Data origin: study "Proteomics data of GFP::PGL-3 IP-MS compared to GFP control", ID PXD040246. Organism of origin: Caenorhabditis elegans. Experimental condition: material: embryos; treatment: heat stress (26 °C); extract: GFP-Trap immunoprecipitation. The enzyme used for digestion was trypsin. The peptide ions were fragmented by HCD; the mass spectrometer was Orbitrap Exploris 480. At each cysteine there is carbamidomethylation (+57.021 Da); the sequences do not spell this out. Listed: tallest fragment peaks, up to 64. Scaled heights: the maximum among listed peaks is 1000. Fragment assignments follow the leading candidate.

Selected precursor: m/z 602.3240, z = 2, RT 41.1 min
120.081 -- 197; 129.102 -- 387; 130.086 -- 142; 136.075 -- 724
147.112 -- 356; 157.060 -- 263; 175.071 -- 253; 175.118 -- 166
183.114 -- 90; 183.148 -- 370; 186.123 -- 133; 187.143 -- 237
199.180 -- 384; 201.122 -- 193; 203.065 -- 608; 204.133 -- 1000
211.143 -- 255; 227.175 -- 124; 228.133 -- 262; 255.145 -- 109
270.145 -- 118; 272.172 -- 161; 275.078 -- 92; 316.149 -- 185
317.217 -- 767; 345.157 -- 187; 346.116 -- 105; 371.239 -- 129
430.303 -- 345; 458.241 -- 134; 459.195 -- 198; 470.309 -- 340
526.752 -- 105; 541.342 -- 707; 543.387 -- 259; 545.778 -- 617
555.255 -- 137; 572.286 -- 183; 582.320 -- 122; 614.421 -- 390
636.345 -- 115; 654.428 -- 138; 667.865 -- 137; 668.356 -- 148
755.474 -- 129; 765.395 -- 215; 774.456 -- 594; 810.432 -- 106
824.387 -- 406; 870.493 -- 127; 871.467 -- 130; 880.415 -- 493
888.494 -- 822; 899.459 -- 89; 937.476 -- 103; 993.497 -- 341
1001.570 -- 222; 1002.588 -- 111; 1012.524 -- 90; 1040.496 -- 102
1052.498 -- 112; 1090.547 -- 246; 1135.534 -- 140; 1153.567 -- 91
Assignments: y1 +K 147.112 | y2 +G 204.133 | y3 +L 317.217 | y4 +I 430.303 | y5 +L 543.387 | y6 +A 614.421 | y7 +C 774.456 | y8 +N 888.494 | y9 +L 1001.570 | b2 +SD 203.065 | b3 +L 316.149 | y1-H2O 129.102 | y1-NH3 130.086 | y2-H2O 186.123 | y8-NH3 871.467 | b10-NH3 1040.496 | a2 175.071 | internal CAL 345.157 | internal NCA 346.116 | internal CALI 458.241
Call: SDLNCALILGK (firm)
Elemental formula: C51H90N14O17S
Backbone bonds with an ion: 9 of 10
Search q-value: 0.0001
Species: Caenorhabditis elegans
Stretches of unproven order: S1-D2